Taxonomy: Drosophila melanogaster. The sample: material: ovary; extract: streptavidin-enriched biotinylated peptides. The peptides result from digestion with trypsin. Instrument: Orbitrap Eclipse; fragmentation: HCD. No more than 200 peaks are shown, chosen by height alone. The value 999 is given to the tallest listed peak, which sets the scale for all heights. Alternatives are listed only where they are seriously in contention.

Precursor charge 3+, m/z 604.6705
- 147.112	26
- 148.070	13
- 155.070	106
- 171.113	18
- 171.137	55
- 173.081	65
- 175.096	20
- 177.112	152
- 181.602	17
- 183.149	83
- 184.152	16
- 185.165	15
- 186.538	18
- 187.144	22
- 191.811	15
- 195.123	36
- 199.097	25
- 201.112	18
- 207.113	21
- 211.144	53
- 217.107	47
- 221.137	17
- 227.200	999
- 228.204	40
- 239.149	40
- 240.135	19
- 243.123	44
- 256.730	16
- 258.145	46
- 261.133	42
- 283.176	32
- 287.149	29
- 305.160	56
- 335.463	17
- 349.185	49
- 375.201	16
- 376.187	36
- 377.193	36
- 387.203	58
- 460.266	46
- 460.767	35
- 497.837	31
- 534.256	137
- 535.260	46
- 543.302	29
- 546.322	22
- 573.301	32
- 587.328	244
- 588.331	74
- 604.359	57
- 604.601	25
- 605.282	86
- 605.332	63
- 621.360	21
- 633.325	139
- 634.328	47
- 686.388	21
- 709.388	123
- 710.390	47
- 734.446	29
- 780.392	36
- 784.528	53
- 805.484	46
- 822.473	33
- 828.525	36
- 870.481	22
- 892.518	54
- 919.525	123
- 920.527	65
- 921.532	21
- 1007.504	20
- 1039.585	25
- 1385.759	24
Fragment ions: 147.112 y1+; 546.322 y5+; 709.388 y6+; 822.473 y7+; 919.525 y8+; 460.266 y8++; 171.113 b1+; 258.145 b2+; 534.256 b4+; 633.325 b5+; 780.392 b6+; 240.135 b2-H2O+; 387.203 b3-H2O+; 605.332 a5+; 376.187 int FEV; 573.301 int PIYQA; 686.388 int PIYQAI; 460.767 y8++ isotope; 535.260 b4+ isotope; 634.328 b5+ isotope; 710.390 y6+ isotope; 920.527 y8+ isotope; 921.532 y8+ 2nd isotope
Best match: [Carbamidomethyl]-ISFEVFLPIYQAISK - 0.90
PTMs: carbamidomethylation on the N-terminus
Chemical formula: C88H134N18O23
Error: +1.5 ppm
Intensity explained: 29%
Bond coverage: 10 of 14
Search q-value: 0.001
From protein: Myosin-2 essential light chain (Mlc-c, P54357)
Species: Drosophila melanogaster
Measured neutral mass: 1810.990 Da